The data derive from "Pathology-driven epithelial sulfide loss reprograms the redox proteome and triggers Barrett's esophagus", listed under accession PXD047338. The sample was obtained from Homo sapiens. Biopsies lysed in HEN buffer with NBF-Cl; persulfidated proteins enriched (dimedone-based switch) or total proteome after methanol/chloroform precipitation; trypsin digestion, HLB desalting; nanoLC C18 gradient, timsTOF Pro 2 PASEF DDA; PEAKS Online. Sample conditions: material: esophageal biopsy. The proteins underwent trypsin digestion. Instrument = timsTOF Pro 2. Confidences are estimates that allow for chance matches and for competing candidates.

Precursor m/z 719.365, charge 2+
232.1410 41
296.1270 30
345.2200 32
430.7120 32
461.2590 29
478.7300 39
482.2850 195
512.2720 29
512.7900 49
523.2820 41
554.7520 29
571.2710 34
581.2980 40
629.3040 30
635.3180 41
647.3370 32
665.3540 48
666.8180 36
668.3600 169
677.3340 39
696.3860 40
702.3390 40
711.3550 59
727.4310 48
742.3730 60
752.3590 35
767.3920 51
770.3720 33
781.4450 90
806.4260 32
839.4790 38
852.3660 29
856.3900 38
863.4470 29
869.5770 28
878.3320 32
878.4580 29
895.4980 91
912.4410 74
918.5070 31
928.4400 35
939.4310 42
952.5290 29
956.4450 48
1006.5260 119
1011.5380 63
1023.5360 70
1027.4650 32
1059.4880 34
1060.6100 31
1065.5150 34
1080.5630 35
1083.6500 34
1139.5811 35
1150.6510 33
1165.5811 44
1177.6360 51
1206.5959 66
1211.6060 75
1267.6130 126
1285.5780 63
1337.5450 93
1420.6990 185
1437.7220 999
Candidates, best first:
1. GLEDQNLWHIGR, high
Elemental formula: C63H96N20O19
Calculated mass: 1436.7161 Da
Intensity explained: 53%
Backbone bonds with an ion: 8 of 11
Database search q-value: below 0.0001
Species: Homo sapiens
Precursor neutral mass: 1436.715 Da
Residues whose order the peaks leave open: G1-L2, E3-D4, G11-R12
Assigned peaks: 232.1410 y2; 345.2200 y3; 482.2850 y4; 668.3600 y5; 781.4450 y6; 895.4980 y7; 1023.5360 y8; 512.2720 y8++; 1267.6130 y10; 770.3720 b7; 956.4450 b8; 1206.5959 b10; 878.4580 y7-NH3; 1006.5260 y8-NH3; 752.3590 b7-H2O; 939.4310 b8-NH3; 742.3730 a7; 1437.7220 precursor